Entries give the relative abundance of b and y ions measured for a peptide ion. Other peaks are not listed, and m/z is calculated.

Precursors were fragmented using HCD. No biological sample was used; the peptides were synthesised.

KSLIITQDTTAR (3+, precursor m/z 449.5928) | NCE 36
175.119=47 y1
216.134=11 b2
246.156=18 y2
329.218=17 b3
347.204=41 y3
442.302=75 b4
448.251=82 y4
555.386=26 b5
563.278=100 y5
656.434=2 b6
691.337=26 y6
792.385=15 y7

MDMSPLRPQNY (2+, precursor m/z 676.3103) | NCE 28
182.081=37 y1
247.075=42 b2
296.124=4 y2
378.115=12 b3
444.240=16 y7^2
465.147=8 b4
521.235=10 y4
677.337=11 y5
831.385=19 b7
887.473=100 y7
974.505=38 y8
1056.496=10 b9
1105.546=24 y9
1220.573=9 y10

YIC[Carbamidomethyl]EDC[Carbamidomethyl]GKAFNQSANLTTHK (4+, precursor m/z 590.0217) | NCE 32
147.113=18 y1
243.637=2 y4^2
277.155=81 b2
284.172=48 y2
300.179=7 y5^2
357.201=17 y6^2
385.219=33 y3
392.719=12 y7^2
436.235=14 y8^2
437.185=19 b3
486.267=77 y4
500.265=5 y9^2
513.705=2 b8^2
549.223=9 b9^2
557.286=7 y10^2
559.611=3 y15^3
566.228=7 b4
599.351=46 y5
622.757=12 b10^2
630.820=4 y11^2
640.967=4 y17^3
666.339=7 y12^2
679.779=16 b11^2
681.255=11 b5
694.311=90 y18^3
713.394=100 y6
730.386=5 y13^2
732.005=8 y19^3
743.808=6 b12^2
758.897=17 y14^2
784.431=67 y7
787.324=3 b13^2
838.912=13 y15^2
871.463=55 y8
896.426=38 y16^2
960.947=14 y17^2
999.522=7 y9
1040.962=6 y18^2
1097.439=4 b9
1113.565=6 y10
1244.507=4 b10
1260.633=3 y11
1331.670=3 y12

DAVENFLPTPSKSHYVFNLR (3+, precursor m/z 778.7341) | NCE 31
175.119=6 y1
187.071=28 b2
286.140=24 b3
402.246=1 y3
415.182=5 b4
474.756=2 y7^2
529.225=3 b5
549.314=5 y4
625.836=3 y10^2
648.383=6 y5
674.362=75 y11^2
676.294=13 b6
724.886=11 y12^2
773.412=100 y13^2
789.378=2 b7
811.446=13 y6
829.954=46 y14^2
886.430=2 b8
903.489=16 y15^2
948.505=11 y7
960.510=25 y16^2
1025.031=24 y17^2
1035.537=15 y8
1074.565=5 y18^2
1163.632=2 y9
1347.717=13 y11
1545.817=7 y13

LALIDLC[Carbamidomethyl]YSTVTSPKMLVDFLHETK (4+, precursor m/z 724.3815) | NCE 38
147.113=23 y1
185.128=100 b2
248.160=10 y2
298.213=50 b3
377.203=15 y3
514.262=36 y4
526.324=8 b5
627.346=12 y5
729.395=27 y12^2
774.414=23 y6
823.435=15 y14^2
889.441=16 y7
923.493=14 y16^2
967.009=29 y17^2
988.510=17 y8
1048.540=15 y18^2
1049.534=12 b9
1232.634=12 y10
1457.782=21 y12
1645.862=8 y14

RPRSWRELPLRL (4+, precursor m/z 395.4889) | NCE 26
132.102=6 y1
205.635=9 b3^2
249.674=30 y4^2
280.496=16 b6^3
323.511=38 b7^3
342.190=6 b5^2
361.205=13 b8^3
401.287=23 y3
431.251=14 b10^3
474.949=36 y11^3
498.340=100 y4
541.827=8 y8^2
585.343=23 y9^2
611.424=20 y5
740.466=8 y6

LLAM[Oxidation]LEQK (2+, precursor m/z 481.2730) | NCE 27
147.113=4 y1
227.175=29 b2
275.171=6 y2
298.213=3 b3
332.670=1 y5^2
368.189=7 y6^2
404.214=3 y3
424.731=9 y7^2
445.248=3 b4
517.298=9 y4
558.332=1 b5
664.333=12 y5
687.375=1 b6
735.371=100 y6
815.433=1 b7
848.455=21 y7

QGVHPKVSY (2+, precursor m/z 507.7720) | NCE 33
182.081=82 y1
186.087=11 b2
269.113=100 y2
285.156=17 b3
365.698=25 y6^2
417.235=7 b8^2
422.215=14 b4
496.277=10 y4
519.267=7 b5
593.329=90 y5
647.362=7 b6
730.388=16 y6

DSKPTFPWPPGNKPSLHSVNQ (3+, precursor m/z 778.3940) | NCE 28
147.076=23 y1
203.066=2 b2
261.119=24 y2
331.161=7 b3
360.188=3 y3
387.195=7 b7^2
428.214=2 b4
441.227=2 y8^2
447.220=4 y4
480.235=5 b8^2
505.275=2 y9^2
528.761=3 b9^2
529.262=4 b5
562.296=2 y10^2
584.279=8 y5
639.333=7 y12^2
676.330=27 b6
687.860=100 y13^2
697.363=3 y6
773.383=9 b7
780.900=2 y14^2
829.426=18 y15^2
881.448=24 y8
902.960=8 y16^2
943.981=4 b17^2
953.484=3 y17^2
959.462=29 b8
987.497=2 b18^2
1002.010=48 y18^2
1009.543=2 y9
1037.031=6 b19^2
1094.053=5 b20^2
1180.607=4 y11
1277.660=19 y12
1374.712=12 y13

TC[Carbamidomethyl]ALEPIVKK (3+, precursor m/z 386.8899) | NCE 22
147.113=20 y1
262.086=40 b2
292.710=95 y5^2
333.123=31 b3
357.231=3 y6^2
374.276=38 y3
413.773=16 y7^2
446.207=36 b4
449.292=100 y8^2
487.360=19 y4
529.307=47 y9^2
575.249=30 b5
584.413=78 y5
672.302=5 b6
713.456=23 y6
826.540=4 y7

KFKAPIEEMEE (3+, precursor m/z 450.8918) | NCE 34
148.060=100 y1
276.171=4 b2
277.103=1 y2
286.681=2 b5^2
404.266=3 b3
407.745=4 b7^2
472.266=19 b8^2
475.303=6 b4
537.786=5 b9^2
572.355=3 b5
685.440=4 b6
814.482=4 b7
943.525=11 b8
1074.565=3 b9

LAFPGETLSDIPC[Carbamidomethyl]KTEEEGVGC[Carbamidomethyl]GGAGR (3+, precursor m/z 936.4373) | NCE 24
175.119=1 y1
185.128=31 b2
232.140=1 y2
332.197=17 b3
360.199=1 y4
417.220=3 y5
429.250=2 b4
577.251=4 y6
615.314=4 b6
634.273=19 y7
703.820=3 y14^2
716.361=3 b7
733.341=3 y8
783.835=1 y15^2
790.362=13 y9
829.445=4 b8
832.362=43 y16^2
888.904=14 y17^2
916.477=1 b9
919.405=7 y10
946.417=8 y18^2
989.933=17 y19^2
1031.504=3 b10
1037.985=1 b19^2
1046.475=10 y20^2
1048.448=5 y11
1087.520=2 b20^2
1096.999=15 y21^2
1144.589=5 b11
1161.521=5 y22^2
1177.490=2 y12
1190.031=10 y23^2
1238.558=100 y24^2
1278.538=3 y13
1312.092=10 y25^2
1347.610=2 y26^2
1663.716=5 y16
1776.800=1 y17